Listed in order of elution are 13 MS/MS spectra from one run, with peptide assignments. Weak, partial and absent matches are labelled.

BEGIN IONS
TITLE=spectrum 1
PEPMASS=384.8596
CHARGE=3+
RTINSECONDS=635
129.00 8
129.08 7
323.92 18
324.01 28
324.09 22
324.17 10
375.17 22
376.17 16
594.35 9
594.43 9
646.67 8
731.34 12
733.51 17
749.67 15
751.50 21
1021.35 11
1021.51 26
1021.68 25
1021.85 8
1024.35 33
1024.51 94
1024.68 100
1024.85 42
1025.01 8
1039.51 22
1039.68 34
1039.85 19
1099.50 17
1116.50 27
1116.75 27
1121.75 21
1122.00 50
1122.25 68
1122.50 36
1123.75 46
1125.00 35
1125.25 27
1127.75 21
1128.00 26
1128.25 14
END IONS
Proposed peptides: {"QTNSSFNNIK": "30%", "anything else": "70%"}
Annotated peaks: [(1024.68, "y9"), (129.00, "y1-H2O"), (324.17, "b6-H2O(2+)")]

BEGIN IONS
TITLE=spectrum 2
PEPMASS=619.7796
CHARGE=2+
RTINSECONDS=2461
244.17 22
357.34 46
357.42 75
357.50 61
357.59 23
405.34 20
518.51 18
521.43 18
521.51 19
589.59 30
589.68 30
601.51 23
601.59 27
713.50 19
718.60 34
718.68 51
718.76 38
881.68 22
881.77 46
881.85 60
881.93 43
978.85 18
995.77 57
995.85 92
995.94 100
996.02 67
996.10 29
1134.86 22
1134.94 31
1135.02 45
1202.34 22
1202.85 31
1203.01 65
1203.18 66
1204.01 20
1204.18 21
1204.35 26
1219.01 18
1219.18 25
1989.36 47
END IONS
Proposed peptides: {"NENYEALEQ[+0.9840]K": "90%"}
Annotated peaks: [(405.34, "y3"), (518.51, "y4"), (589.68, "y5"), (718.68, "y6"), (881.85, "y7"), (995.94, "y8"), (244.17, "b2"), (521.51, "b4"), (978.85, "y8-NH3")]

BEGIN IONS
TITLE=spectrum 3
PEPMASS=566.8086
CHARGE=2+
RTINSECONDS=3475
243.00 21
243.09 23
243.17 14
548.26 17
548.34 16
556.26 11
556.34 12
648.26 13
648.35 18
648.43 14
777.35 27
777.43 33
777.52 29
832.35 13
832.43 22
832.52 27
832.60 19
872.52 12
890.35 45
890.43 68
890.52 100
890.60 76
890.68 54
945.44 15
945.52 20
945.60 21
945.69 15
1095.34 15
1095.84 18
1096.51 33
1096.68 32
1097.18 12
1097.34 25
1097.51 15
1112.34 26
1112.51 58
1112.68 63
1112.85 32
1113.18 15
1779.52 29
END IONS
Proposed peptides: {"LEIETSALEK": "75%", "anything else": "25%"}
Annotated peaks: [(648.35, "y6"), (777.43, "y7"), (890.52, "y8"), (243.09, "b2"), (872.52, "y8-H2O")]

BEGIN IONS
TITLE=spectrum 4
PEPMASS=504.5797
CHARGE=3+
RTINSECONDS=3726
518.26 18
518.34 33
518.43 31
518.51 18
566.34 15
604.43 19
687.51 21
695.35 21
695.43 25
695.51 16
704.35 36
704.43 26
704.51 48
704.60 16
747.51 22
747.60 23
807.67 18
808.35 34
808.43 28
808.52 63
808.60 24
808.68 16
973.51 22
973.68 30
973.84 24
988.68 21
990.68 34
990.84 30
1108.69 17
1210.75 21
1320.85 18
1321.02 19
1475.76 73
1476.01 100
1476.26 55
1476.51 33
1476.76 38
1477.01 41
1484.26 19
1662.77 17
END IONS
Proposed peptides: {"EHDAIEIWNTQR": "80%", "anything else": "20%"}
Annotated peaks: [(518.34, "y4"), (704.51, "y5"), (566.34, "b5"), (695.43, "b6"), (808.52, "b7"), (1108.69, "b9"), (687.51, "y5-NH3")]

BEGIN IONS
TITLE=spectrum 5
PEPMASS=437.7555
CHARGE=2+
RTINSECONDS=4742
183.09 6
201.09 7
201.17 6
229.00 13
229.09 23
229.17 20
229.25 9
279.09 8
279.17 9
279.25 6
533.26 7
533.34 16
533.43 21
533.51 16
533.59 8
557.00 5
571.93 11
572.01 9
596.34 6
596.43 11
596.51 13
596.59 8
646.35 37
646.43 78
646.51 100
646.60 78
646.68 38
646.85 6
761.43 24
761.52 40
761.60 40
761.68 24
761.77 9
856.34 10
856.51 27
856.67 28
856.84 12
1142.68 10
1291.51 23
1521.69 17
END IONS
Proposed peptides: {"IDLSLWK": "60%", "anything else": "40%"}
Annotated peaks: [(533.43, "y4"), (646.51, "y5"), (761.60, "y6"), (229.09, "b2"), (201.09, "a2")]

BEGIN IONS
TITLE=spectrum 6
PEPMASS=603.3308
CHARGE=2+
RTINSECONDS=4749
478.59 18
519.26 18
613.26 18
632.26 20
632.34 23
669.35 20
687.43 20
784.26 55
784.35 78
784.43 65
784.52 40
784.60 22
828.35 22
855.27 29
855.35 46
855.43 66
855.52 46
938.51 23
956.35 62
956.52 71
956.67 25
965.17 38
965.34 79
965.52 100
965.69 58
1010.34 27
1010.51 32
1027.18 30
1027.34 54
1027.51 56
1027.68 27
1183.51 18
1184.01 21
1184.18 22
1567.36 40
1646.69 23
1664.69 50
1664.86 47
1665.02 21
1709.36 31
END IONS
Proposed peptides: {"FDVVILDTAGR": "55%", "anything else": "45%"}
Annotated peaks: [(519.26, "y5"), (632.34, "y6"), (687.43, "b6"), (669.35, "b6-H2O"), (784.35, "b7-H2O"), (956.52, "b9-H2O")]

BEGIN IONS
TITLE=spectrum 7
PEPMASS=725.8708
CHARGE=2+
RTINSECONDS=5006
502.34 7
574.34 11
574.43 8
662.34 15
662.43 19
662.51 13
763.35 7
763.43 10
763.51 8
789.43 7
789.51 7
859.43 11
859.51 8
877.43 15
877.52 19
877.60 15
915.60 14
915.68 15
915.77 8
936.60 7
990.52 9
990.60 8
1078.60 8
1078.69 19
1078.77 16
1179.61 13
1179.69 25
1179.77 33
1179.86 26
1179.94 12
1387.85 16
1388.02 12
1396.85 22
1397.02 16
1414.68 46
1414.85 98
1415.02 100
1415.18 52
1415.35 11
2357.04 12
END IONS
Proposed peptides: {"VDVFLNTPFEGGR": "90%"}
Annotated peaks: [(662.43, "y6"), (763.43, "y7"), (877.52, "y8"), (990.52, "y9"), (574.34, "b5"), (789.43, "b7"), (859.43, "y8-H2O")]

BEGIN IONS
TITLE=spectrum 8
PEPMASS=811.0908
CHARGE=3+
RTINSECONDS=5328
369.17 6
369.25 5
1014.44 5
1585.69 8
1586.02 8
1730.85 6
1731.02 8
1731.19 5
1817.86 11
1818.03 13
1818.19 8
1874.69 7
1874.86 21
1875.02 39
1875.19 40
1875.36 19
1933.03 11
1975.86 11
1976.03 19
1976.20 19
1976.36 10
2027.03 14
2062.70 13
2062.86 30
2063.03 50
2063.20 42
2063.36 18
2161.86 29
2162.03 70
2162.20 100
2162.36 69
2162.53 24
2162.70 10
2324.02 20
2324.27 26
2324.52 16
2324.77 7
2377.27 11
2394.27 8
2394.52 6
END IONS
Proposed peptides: {"[+57.0215]-VIVSTGSSGNNYLILHLADSTGR": "35%", "anything else": "65%"}
Annotated peaks: [(1731.02, "y16"), (1818.03, "y17"), (1875.19, "y18"), (1976.20, "y19"), (2063.03, "y20"), (2162.20, "y21"), (369.17, "b3")]

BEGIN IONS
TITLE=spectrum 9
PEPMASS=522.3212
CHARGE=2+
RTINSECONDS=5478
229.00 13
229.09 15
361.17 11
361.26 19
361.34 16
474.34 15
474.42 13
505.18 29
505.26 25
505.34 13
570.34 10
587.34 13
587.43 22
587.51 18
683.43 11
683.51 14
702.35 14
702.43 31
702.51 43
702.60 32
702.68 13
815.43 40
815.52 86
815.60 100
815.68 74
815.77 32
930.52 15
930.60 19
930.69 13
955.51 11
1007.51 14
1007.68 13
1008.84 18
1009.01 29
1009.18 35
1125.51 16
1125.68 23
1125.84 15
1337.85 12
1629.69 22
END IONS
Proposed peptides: {"LDLDLITLK": "99%"}
Annotated peaks: [(361.26, "y3"), (474.34, "y4"), (587.43, "y5"), (702.51, "y6"), (815.60, "y7"), (930.60, "y8"), (229.09, "b2"), (570.34, "b5"), (683.51, "b6")]

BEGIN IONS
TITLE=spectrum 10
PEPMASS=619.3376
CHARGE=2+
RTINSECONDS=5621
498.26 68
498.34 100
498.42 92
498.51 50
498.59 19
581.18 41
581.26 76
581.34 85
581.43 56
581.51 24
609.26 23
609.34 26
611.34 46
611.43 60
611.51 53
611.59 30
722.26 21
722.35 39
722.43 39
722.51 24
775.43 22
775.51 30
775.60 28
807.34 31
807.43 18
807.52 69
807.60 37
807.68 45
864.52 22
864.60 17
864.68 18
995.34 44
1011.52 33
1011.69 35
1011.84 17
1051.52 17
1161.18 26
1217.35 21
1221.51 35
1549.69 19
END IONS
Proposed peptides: {"DAYLSVLESLK": "40%", "anything else": "60%"}
Annotated peaks: [(775.51, "y7"), (1051.52, "y9")]

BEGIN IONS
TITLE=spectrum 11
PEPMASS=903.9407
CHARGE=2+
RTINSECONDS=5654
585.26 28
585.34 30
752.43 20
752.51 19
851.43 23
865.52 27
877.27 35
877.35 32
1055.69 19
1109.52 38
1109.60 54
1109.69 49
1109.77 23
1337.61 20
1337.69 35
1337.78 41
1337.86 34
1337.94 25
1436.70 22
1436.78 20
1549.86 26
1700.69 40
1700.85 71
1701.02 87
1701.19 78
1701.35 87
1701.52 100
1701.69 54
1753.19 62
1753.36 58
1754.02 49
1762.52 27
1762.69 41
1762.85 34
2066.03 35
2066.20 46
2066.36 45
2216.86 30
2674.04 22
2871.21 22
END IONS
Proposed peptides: {"[+57.0215]-AEIVDIDELENTFNK": "30%", "AE[+57.0215]IVDIDELENTFNK": "10%", "anything else": "60%"}
Annotated peaks (best match): [(752.43, "y6"), (865.52, "y7"), (1109.60, "y9"), (1337.78, "y11"), (1436.70, "y12"), (1549.86, "y13"), (585.34, "b5"), (1055.69, "b9")]

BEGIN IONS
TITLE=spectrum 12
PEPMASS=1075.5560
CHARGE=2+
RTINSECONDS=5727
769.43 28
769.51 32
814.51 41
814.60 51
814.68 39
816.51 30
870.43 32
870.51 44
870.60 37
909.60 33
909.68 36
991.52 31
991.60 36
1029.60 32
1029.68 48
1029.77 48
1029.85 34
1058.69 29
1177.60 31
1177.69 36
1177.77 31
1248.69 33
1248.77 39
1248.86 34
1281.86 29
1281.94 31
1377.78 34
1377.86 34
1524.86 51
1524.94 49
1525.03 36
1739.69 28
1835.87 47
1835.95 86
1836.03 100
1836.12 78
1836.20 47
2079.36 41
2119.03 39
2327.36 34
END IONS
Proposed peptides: {"NKAPTIFEAGELGQEFEIR selected as M+1": "90%"}
Annotated peaks: [(991.60, "y8"), (1177.69, "y10"), (1248.77, "y11"), (1377.78, "y12"), (1524.86, "y13"), (870.43, "y15(2+)"), (1836.03, "y16"), (1029.77, "b10")]

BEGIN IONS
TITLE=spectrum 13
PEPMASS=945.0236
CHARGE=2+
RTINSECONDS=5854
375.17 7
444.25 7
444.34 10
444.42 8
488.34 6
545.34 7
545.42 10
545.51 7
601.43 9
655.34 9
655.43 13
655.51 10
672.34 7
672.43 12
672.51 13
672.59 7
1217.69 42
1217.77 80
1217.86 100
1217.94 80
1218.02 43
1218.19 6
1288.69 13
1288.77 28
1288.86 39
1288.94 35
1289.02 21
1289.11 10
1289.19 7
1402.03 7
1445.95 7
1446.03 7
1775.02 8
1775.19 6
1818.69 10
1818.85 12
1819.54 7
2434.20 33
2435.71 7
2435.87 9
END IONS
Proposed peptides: {"LPYNLAPYQ[+0.9840]VAITPLSK": "70%", "anything else": "30%"}
Annotated peaks: [(444.34, "y4"), (545.42, "y5"), (1217.86, "y11"), (1288.86, "y12"), (1402.03, "y13"), (488.34, "b4"), (601.43, "b5"), (672.51, "b6"), (1445.95, "b13"), (655.43, "b6-NH3")]

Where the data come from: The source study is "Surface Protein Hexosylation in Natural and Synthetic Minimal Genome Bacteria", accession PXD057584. The study's record names Mycoplasmoides genitalium G37 and Mycoplasma mycoides subsp. capri str. GM12. Recorded for this sample: strain: JCVI-Syn3A; material: membrane-enriched cell fraction; genotype: synthetic minimal genome; medium: SP4 medium with 3 mg/mL maltose; time: stationary phase; extract: trypsin/Lys-C digest, C18 cleanup. Enzymatic digestion was performed using trypsin. Instrument used: LTQ Orbitrap Velos Pro. Fragments were measured at unit resolution, so match them within 0.5 m/z.